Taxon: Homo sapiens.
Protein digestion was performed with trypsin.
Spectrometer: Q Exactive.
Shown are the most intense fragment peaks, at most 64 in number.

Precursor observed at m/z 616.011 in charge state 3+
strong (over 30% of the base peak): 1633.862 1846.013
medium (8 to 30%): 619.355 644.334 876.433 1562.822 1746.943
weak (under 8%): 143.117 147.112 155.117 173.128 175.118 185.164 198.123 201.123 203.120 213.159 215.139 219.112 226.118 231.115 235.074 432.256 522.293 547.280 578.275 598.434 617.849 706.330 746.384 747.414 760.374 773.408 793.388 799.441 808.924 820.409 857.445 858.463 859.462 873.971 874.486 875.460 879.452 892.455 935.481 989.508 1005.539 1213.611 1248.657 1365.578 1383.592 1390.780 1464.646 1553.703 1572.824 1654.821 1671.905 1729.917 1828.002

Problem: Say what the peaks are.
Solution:
y1 +R	175.118
y10	1248.657
y11 +K(me)	1390.780
y13 +GD	1562.822
y14 +A	1633.862
y15 +L	1746.943
y15++	873.971
b2 +VL	213.159
b8	859.462
b15	1671.905
y7-NH3	857.445
y13-NH3++	773.408
y14-NH3++	808.924
y15-NH3	1729.917
a2	185.164
prec	1846.013

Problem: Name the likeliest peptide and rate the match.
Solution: VLAGDK(me)NFITAEELRR
Match probability: 0.85

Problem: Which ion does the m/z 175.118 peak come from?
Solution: The peak at m/z 175.118 belongs to y1, i.e. the last residue (R), charge 1+.

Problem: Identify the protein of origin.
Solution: Alpha-actinin-4 (ACTN4, O43707), residues 854 to 869.